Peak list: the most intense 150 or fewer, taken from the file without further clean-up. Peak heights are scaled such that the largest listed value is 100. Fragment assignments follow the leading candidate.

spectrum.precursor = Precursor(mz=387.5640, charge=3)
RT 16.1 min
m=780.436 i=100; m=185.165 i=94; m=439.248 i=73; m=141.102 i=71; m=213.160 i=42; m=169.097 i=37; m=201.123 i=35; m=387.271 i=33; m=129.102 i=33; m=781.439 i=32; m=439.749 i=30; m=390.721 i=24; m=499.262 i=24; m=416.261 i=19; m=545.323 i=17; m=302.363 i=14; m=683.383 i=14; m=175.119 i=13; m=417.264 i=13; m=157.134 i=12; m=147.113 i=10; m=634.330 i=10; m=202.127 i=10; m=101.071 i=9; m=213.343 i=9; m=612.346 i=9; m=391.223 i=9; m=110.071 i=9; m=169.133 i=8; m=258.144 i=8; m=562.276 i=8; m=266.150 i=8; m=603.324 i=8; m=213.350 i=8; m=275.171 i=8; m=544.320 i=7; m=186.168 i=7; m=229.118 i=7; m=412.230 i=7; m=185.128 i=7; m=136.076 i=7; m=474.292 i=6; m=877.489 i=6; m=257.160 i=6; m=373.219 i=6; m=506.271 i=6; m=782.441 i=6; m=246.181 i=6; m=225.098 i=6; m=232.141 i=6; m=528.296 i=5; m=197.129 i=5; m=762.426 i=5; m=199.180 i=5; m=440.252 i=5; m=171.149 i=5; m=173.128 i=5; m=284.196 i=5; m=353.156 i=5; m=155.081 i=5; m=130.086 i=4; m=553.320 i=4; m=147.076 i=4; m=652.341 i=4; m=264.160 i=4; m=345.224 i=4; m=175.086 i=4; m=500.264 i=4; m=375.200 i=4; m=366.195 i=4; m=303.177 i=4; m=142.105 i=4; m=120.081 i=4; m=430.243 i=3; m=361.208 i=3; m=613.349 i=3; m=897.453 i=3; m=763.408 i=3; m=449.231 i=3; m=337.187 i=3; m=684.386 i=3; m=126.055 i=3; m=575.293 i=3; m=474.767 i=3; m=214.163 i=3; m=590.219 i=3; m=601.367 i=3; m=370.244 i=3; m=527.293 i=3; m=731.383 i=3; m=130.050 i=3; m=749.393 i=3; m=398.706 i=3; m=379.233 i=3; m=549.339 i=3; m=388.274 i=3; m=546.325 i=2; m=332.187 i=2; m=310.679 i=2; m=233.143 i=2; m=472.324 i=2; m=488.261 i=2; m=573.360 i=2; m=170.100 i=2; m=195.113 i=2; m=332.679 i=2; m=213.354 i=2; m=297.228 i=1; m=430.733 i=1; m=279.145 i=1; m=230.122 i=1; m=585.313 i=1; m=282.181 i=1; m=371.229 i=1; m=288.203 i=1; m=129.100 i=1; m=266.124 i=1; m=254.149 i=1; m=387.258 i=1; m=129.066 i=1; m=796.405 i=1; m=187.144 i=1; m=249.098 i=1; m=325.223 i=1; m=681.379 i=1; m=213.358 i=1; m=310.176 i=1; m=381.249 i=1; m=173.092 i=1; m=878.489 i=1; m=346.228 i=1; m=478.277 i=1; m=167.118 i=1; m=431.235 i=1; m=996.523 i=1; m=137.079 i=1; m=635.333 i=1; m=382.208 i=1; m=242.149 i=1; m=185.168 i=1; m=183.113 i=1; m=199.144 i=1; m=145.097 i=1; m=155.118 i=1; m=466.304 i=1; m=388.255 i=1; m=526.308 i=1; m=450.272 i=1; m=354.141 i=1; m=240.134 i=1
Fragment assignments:
| m/z | ion |
|---|---|
| 147.113 | y1 |
| 275.171 | y2 |
| 412.230 | y3 |
| 499.262 | y4 |
| 612.346 | y5 |
| 683.383 | y6 |
| 780.436 | y7 |
| 390.721 | y7++ |
| 877.489 | y8 |
| 439.248 | y8++ |
| 474.767 | y9++ |
| 213.160 | b2 |
| 284.196 | b3 |
| 381.249 | b4 |
| 549.339 | b6 |
| 129.102 | y1-H2O |
| 130.086 | y1-NH3 |
| 257.160 | y2-H2O |
| 258.144 | y2-NH3 |
| 762.426 | y7-H2O |
| 763.408 | y7-NH3 |
| 382.208 | y7-NH3++ |
| 430.243 | y8-H2O++ |
| 430.733 | y8-NH3++ |
| 185.165 | a2 |
| 141.102 | internal AP-CO |
| 157.134 | internal LA-CO |
| 167.118 | internal PP-CO |
| 169.097 | internal AP |
| 173.128 | internal IS-CO |
| 183.113 | internal IS-H2O |
| 185.128 | internal LA |
| 195.113 | internal PP |
| 201.123 | internal IS |
| 225.098 | internal SH |
| 266.124 | internal HQ |
| 266.150 | internal APP |
| 282.181 | internal LAP |
| 337.187 | internal APPA |
| 353.156 | internal SHQ |
| 379.233 | internal LAPP |
| 506.271 | internal PAISH |
| 603.324 | internal PPAISH |
| 634.330 | internal PAISHQ |
| 101.071 | immonium Q |
| 110.071 | immonium H |
| 142.105 | internal AP-CO M+1 |
| 170.100 | internal AP M+1 |
| 186.168 | a2 M+1 |
| 202.127 | internal IS M+1 |
| 391.223 | y7++ M+1 |
| 431.235 | y8-NH3++ M+1 |
| 439.749 | y8++ M+1 |
| 440.252 | y8++ M+2 |
| 500.264 | y4 M+1 |
| 613.349 | y5 M+1 |
| 635.333 | internal PAISHQ M+1 |
| 684.386 | y6 M+1 |
| 781.439 | y7 M+1 |
| 782.441 | y7 M+2 |
| 878.489 | y8 M+1 |
Best hit: VLAPPAISHQK, 0.50; VLAPPALSHQK, 0.50

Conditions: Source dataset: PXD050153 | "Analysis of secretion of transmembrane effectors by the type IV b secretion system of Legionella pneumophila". In terms of species, the sample is from Legionella pneumophila. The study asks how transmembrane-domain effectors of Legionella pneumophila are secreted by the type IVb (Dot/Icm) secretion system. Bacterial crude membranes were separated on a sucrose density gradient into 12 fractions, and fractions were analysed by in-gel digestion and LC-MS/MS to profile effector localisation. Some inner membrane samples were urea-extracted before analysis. The digest was prepared with trypsin. The mass spectrometer used was Q Exactive, with HCD as the fragmentation method.